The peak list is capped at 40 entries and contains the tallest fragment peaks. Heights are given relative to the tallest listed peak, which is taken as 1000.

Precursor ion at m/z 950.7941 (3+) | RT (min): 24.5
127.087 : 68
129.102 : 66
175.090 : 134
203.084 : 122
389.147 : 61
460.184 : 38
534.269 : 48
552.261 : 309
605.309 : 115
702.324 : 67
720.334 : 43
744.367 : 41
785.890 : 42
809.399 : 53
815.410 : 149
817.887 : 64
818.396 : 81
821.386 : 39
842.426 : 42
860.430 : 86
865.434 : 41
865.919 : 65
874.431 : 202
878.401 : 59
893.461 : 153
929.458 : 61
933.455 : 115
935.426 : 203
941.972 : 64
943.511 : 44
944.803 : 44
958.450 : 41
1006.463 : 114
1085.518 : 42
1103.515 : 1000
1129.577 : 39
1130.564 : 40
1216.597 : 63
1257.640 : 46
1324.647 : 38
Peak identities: 534.269 = y5, 605.309 = y6, 720.334 = y7, 821.386 = y8, 878.401 = y9, 935.426 = y10, 1006.463 = y11, 1103.515 = y12, 552.261 = y12(2+), 1216.597 = y13, 1324.647 = y25(2+), 203.084 = b2, 389.147 = b4, 460.184 = b5, 702.324 = b7, 815.410 = b8, 943.511 = b9, 1129.577 = b10, 1257.640 = b11, 744.367 = b13(2+), 817.887 = b14(2+), 874.431 = b15(2+), 129.102 = y1-H2O, 1085.518 = y12-H2O, 1130.564 = y21-NH3(2+), 865.434 = b15-H2O(2+), 865.919 = b15-NH3(2+), 175.090 = a2, 929.458 = precursor-CH4SO(3+)
What it could be:
1. AMADANKIKWQTEM(ox)LPAGGTDAGAMQK (confidence 99%)
Formula: C120H196N34O40S3; Calculated monoisotopic mass: 2849.3510 Da; Mass error: +3.3 ppm; Intensity explained: 81%; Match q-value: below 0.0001; Observed mass: 2849.360 Da; Residues whose order the peaks leave open: A1-M2, A3-D4, N6-K7, T12-E13, G23-K27

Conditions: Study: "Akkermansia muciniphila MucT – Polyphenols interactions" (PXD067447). Sample source (organism): Akkermansia muciniphila ATCC BAA-835. Recorded for this sample: strain: MucT (ATCC BAA-835); material: cells; medium: basal medium; treatment: vehicle control; time: 21 h. Protease: trypsin. Mass spectrometer Orbitrap Exploris 480, fragmentation HCD.